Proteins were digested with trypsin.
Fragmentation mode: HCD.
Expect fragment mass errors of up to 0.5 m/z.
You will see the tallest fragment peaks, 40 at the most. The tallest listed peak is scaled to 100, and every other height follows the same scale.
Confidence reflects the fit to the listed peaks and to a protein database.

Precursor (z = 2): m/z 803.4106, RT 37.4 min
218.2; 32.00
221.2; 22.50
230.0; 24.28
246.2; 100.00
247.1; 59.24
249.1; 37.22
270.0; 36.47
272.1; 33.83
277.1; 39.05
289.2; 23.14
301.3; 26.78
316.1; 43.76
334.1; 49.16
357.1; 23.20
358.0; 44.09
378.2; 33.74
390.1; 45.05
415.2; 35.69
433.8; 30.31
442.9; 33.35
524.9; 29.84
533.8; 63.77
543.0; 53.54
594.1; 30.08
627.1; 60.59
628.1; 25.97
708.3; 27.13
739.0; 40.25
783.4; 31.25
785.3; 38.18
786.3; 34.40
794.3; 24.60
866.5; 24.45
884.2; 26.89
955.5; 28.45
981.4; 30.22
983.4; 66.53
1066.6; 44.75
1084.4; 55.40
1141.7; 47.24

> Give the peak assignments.
246.2: y2+ +VK, 739.0: y13++, 415.2: b3+ +EER, 627.1: b5+ +PD, 783.4: b7+ +GV, 884.2: b8+ +T, 442.9: b8++, 983.4: b9+ +V, 1084.4: b10+ +T, 357.1: y3-H2O+, 866.5: b8-H2O+, 955.5: a9+, 794.3: precursor-H2O++, 628.1: b5+ isotope

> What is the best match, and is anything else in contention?
EERPDGVTVTFEVK
Estimated confidence: 99%

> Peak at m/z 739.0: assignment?
The signal at m/z 739.0 is annotated y13++: the last 13 residues (ERPDGVTVTFEVK), charge 2+.

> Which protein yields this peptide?
Dihydrolipoyl dehydrogenase (pdhD, P21880), residues 245 to 258.

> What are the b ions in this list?
b3, b5, b7, b8, b9 and b10.

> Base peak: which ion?
The ion at m/z 246.2 is y2+, corresponding to the last 2 residues (VK), charge 1+.